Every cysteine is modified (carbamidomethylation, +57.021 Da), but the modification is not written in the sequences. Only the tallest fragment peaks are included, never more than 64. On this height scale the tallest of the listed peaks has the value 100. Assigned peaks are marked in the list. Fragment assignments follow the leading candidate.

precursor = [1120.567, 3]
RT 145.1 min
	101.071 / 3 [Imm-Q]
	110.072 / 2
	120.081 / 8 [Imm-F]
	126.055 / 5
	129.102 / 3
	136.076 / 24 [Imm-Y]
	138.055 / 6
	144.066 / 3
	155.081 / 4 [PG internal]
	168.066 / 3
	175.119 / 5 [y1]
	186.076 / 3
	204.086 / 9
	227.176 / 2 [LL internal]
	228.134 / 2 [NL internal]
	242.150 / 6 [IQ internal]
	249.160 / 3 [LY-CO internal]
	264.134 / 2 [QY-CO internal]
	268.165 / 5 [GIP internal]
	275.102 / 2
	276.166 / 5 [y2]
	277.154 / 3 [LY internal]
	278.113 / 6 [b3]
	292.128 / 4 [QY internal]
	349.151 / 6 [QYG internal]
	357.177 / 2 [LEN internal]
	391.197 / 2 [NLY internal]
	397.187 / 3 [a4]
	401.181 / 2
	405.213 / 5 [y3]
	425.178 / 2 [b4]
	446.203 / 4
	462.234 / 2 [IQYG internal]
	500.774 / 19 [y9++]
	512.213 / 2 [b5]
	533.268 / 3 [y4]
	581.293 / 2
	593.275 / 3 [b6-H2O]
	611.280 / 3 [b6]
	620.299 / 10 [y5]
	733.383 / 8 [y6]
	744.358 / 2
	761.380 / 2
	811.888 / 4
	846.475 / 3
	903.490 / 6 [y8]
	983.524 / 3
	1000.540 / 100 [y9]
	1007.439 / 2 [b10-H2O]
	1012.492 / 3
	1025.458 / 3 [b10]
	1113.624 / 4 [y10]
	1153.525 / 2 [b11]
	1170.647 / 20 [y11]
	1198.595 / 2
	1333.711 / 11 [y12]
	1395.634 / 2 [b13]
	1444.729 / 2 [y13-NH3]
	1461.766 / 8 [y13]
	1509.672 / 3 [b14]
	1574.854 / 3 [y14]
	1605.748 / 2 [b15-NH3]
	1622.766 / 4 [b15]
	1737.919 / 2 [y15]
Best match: GGYFSVDEGIQLENLYIQYGIPGLLSQETR
Estimated confidence: 99%
Mods: none
Chemical formula: C152H231N37O49
Calculated monoisotopic mass: 3358.6721 Da
Cleavages seen: 22 of 29
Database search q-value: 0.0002
Measured neutral mass: 3358.679 Da
Stretches of unproven order: G1-Y3, D7-I10, L12-E13, G23-L24

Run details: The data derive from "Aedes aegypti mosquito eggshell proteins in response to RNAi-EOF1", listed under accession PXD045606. Source organism: Aedes aegypti aegypti. Aedes aegypti females were injected with dsRNA against eggshell organizing factor 1 (EOF1) or a firefly luciferase control, then blood fed. Eggshells from mature follicles were isolated and their proteins compared by proteomics to find proteins changed by EOF1 knockdown. The sample: material: eggshell from mature ovarian follicles; extract: 6 M guanidine hydrochloride extraction, gel band; time: 4 days after blood meal. The digestion used trypsin. Spectra from Q Exactive Plus.